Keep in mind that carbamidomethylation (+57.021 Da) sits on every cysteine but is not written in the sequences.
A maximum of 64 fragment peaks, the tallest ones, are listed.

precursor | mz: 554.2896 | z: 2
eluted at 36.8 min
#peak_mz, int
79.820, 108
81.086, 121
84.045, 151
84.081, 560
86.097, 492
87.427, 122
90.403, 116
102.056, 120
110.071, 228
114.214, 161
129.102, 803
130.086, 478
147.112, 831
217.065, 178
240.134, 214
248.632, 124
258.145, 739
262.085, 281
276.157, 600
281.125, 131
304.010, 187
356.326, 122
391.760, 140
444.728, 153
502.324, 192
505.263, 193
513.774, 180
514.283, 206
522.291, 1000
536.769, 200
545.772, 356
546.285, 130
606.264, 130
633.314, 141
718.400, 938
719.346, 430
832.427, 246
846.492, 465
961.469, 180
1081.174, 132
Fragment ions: immonium E-H2O 84.045, immonium K-NH3 84.081, immonium L/I 86.097, immonium E 102.056, y_1-H2O 129.102, y_1-NH3 130.086, y_1 147.112, y_2-H2O 258.145, b_2 262.085, y_2 276.157, y_4 502.324, parent-CH4SO²⁺ 522.291, parent-NH3²⁺ 545.772, b_5 606.264, y_6 718.400, b_6 719.346, b_7 832.427, y_7 846.492, b_8 961.469
Proposed peptide: M(ox)NKSELIEK
Conf.: confident, 99%
PTMs: oxidation on M1; Molecular formula: C46H82N12O17S; Mass error: +0.4 ppm; Intensity explained: 73%; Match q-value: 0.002

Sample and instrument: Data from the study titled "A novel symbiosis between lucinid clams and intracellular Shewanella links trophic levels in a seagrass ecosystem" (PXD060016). Sample conditions: organism: Loripes orbiculatus with symbionts (Candidatus Thiodiazotropha taylori, Shewanella sp.); material: gill tissue; setting: intertidal seagrass sediment. The peptides result from digestion with trypsin. The fragmentation method was HCD, and the measurements were made on Q Exactive HF.